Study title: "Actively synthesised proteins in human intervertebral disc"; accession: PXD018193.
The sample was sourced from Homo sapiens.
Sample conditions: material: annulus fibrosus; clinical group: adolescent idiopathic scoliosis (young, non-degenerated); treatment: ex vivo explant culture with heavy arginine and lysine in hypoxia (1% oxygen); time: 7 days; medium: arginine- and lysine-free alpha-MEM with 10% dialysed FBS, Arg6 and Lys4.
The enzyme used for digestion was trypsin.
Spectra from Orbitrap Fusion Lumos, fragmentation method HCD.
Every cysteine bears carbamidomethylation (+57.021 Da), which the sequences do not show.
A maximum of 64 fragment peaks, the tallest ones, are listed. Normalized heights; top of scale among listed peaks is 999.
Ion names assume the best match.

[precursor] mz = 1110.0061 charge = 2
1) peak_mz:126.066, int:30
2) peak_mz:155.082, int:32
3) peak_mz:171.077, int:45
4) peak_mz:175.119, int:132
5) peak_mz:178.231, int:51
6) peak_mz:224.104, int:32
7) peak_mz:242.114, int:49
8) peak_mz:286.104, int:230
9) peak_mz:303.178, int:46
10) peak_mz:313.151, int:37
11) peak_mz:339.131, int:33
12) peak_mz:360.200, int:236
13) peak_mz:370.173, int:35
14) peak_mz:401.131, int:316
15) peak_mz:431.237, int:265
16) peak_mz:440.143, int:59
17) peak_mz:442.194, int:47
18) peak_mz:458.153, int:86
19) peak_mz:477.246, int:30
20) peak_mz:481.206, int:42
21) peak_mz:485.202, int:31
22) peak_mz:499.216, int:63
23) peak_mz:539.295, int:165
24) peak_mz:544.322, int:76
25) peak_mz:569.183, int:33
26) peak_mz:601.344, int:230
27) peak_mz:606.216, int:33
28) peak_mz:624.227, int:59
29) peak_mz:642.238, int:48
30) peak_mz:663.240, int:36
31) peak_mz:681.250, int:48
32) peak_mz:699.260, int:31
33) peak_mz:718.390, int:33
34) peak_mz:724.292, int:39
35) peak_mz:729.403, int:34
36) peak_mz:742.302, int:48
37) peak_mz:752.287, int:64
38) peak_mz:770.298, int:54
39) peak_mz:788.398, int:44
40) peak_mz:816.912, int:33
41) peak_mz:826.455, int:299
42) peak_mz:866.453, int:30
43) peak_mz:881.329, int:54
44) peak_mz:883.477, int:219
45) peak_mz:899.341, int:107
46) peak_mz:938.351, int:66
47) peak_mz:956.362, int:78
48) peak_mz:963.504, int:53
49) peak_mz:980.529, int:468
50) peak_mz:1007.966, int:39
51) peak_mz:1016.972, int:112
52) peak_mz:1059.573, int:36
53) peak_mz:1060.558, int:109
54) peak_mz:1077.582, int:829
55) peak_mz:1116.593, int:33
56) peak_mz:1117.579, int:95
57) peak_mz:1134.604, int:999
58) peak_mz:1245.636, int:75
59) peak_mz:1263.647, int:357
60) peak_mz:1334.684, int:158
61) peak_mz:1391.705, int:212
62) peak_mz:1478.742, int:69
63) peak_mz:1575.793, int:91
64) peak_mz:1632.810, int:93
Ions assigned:
- 1134.604: y12
- 1077.582: y11
- 980.529: y10
- 1263.647: y13
- 401.131: P(+15.99)GDD internal
- 826.455: y8
- 431.237: y4
- 360.200: y3
- 286.104: P(+15.99)GD internal
- 601.344: y6
- 883.477: y9
- 1391.705: y15
- 1334.684: y14
- 175.119: y1
- 1016.972: y22^2+
- 1060.558: y11-NH3
- 1117.579: y12-NH3
- 1632.810: y18
- 1575.793: y17
- 458.153: P(+15.99)GDDG internal
- 956.362: b11
- 544.322: y5
- 1245.636: y13-H2O
- 1478.742: y16
- 938.351: b11-H2O
- 499.216: PSGAEG internal
- 963.504: y10-NH3
- 242.114: GPS internal
- 442.194: PSGAE internal
- 303.178: y2
- 171.077: P(+15.99)G internal
- 788.398: y17^2+
- 1007.966: y22-H2O^2+
- 313.151: PSGA internal
- 729.403: y7
- 816.912: y18^2+
- 339.131: b4-H2O
- 569.183: b6-H2O
- 224.104: GPS-H2O internal
- 155.082: GP internal
- 866.453: y9-NH3
- 477.246: PPGPQ internal
Best hit: GEP(+15.99)GDDGPSGAEGPPGPQGLAGQR - 70%
Neutral mass: 2217.998 Da